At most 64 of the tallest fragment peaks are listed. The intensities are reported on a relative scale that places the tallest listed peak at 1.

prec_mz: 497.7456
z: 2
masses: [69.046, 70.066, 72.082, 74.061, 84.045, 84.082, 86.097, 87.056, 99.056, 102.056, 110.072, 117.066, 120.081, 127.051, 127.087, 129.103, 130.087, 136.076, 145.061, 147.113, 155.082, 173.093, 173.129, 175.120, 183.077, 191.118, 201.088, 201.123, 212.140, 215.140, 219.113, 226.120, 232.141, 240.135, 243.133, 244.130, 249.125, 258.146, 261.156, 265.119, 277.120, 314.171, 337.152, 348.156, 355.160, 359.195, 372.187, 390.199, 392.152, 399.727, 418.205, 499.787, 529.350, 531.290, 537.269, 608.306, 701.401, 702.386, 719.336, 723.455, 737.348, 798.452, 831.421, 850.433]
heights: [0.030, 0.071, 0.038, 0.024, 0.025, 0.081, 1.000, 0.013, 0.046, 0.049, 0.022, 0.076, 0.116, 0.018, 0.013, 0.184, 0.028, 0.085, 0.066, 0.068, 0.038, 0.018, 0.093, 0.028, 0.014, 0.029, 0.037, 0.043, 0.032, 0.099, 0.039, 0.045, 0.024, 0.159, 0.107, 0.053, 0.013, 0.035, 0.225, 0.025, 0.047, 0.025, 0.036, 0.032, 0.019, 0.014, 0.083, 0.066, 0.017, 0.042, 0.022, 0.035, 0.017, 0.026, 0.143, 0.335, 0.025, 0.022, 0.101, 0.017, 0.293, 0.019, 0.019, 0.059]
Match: GSLEAFENK
Certainty: 99%
Alternative assignments: none close
Mods: none
Formula: C43H67N11O16
Protein match: 2,3-bisphosphoglycerate-independent phosphoglycerate mutase (gpmM, A0A7H8UAN9)
Interpreted peaks: imm(E-H2O) 84.045, imm(K-NH3) 84.082, imm(L/I) 86.097, imm(N) 87.056, imm(E) 102.056, a2 117.066, imm(F) 120.081, b2-H2O 127.051, y1-H2O 129.103, y1-NH3 130.087, b2 145.061, y1 147.113, internal EA-CO 173.093, internal SL-CO 173.129, internal EA-H2O 183.077, internal AF-CO 191.118, internal EA 201.088, internal SL 201.123, internal LE-CO 215.140, internal AF 219.113, b3-H2O 240.135, internal LE 243.133, y2-NH3 244.130, internal FE-CO 249.125, b3 258.146, y2 261.156, internal FE 277.120, internal LEA 314.171, internal EAF 348.156, y3-H2O 372.187, y3 390.199, y4 537.269, y5 608.306, y6-H2O 719.336, y6 737.348, y7 850.433

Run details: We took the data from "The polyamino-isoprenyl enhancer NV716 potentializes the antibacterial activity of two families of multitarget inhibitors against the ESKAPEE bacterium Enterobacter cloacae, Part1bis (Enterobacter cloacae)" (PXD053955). The sample was prepared from Enterobacter cloacae. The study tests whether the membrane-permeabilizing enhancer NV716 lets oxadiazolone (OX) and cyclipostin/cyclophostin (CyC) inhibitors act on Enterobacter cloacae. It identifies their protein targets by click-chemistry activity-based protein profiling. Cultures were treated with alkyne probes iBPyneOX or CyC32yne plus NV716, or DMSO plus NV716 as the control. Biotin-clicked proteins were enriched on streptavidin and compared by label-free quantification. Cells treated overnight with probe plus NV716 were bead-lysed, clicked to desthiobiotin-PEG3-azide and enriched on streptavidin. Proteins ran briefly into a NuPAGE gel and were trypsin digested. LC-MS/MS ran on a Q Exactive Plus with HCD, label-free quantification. Recorded for this sample: strain: ATCC 23355; material: cell lysate; extract: streptavidin enrichment of click-labelled proteins. The digestion used trypsin. Acquisition instrument: Q Exactive Plus. The software merged each recognised isotope cluster into one peak at charge 1.